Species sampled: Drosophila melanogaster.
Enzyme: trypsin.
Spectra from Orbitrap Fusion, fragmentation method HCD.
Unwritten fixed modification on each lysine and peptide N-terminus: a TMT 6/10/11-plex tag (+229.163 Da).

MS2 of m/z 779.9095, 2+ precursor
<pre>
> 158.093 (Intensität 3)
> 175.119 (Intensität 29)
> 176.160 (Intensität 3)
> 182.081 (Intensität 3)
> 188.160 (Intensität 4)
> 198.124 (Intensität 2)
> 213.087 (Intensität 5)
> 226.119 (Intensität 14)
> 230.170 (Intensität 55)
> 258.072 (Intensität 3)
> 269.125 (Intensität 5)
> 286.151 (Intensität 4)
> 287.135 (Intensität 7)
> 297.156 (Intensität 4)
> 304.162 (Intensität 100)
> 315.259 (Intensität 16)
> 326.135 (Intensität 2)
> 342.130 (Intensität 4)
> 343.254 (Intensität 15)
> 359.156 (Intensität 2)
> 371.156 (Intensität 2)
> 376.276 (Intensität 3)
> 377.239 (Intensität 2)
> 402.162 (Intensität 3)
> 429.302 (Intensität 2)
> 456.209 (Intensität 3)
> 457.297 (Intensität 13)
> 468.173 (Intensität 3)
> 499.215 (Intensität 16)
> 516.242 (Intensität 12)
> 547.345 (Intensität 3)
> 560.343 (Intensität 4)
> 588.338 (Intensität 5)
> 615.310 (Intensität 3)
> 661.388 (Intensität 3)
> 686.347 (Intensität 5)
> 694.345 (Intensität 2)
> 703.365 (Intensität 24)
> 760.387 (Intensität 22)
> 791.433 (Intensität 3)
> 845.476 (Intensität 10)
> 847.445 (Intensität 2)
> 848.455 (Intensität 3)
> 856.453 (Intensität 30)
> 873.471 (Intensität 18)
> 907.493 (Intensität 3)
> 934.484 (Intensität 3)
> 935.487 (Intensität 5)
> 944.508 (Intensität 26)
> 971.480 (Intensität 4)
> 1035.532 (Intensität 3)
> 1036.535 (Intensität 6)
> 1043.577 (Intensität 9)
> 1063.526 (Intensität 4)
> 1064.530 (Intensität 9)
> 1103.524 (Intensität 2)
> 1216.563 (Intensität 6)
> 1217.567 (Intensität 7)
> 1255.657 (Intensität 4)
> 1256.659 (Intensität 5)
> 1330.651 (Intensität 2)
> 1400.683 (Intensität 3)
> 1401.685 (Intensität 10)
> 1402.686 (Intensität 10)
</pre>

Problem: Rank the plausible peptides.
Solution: INMDGIAVPDER (99%)

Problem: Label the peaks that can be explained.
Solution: 158.093 y1-NH3; 175.119 y1; 213.087 internal-PD; 230.170 cleaved tag; 286.151 y2-H2O; 287.135 y2-NH3; 304.162 y2; 315.259 a1; 342.130 internal-PDE; 343.254 b1; 402.162 y3-NH3; 429.302 a2; 457.297 b2; 499.215 y4-NH3; 516.242 y4; 560.343 a3; 588.338 b3; 615.310 y5; 686.347 y6; 703.365 b4; 760.387 b5; 845.476 a6; 856.453 y8; 873.471 b6; 944.508 b7; 971.480 y9; 1043.577 b8; 1216.563 y11; 1217.567 y11+i; 1255.657 b10; 1256.659 b10+i

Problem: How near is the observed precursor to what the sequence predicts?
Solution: The computed m/z is 779.9085; the error is therefore +1.3 ppm.

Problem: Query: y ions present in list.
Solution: y1, y2, y4, y5, y6, y8, y9 and y11.

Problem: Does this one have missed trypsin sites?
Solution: None present.